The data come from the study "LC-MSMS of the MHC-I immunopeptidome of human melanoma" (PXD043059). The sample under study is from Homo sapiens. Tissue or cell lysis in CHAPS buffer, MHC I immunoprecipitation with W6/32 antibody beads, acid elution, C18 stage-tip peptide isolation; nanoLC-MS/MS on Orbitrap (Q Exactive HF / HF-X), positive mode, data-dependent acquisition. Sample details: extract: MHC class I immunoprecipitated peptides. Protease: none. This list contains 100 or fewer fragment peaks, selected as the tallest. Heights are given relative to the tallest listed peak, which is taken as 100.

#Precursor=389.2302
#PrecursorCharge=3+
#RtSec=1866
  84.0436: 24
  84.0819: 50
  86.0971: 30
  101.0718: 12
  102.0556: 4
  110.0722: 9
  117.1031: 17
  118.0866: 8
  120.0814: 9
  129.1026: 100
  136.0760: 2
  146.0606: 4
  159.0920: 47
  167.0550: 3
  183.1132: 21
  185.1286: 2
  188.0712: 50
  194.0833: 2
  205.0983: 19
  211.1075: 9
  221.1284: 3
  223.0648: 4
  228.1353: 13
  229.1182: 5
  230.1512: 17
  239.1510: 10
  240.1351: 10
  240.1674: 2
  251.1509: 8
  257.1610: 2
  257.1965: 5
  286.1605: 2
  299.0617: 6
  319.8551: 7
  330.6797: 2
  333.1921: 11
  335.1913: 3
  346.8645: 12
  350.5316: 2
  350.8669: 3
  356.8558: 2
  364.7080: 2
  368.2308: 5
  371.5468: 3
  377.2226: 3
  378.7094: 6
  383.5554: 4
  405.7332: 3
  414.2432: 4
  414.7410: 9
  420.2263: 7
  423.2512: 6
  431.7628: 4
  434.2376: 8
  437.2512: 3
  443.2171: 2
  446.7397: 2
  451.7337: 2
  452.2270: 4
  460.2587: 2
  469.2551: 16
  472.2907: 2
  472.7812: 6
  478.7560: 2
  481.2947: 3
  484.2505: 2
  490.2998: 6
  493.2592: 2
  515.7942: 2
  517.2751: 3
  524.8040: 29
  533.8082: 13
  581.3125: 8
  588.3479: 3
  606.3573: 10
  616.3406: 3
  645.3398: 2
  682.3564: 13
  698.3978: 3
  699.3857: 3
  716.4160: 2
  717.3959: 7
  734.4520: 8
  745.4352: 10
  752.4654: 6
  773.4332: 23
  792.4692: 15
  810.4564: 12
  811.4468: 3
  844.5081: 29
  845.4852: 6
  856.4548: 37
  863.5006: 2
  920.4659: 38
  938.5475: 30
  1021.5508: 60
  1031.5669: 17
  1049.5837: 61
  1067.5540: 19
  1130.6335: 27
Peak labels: [(1049.5837, "y8-NH3"), (84.0819, "imm K-NH3"), (159.0920, "imm W"), (938.5475, "y7"), (524.8040, "y8-H2O++"), (84.0436, "imm Q-NH3"), (205.0983, "y1"), (228.1353, "b2"), (682.3564, "y5"), (533.8082, "y8++"), (810.4564, "y6"), (101.0718, "imm Q"), (333.1921, "y2"), (120.0814, "imm F"), (211.1075, "b2-NH3"), (581.3125, "y4"), (434.2376, "y3"), (472.7812, "b8-NH3++"), (383.5554, "precursor-NH3+++"), (377.2226, "int KTF"), (481.2947, "b8++"), (405.7332, "y6++"), (472.2907, "b8-H2O++")]
Sequence: VQKKTFTKW
Assignment confidence: 0.99
Backbone bonds with an ion: 8 of 8; Order not shown by the fragments: none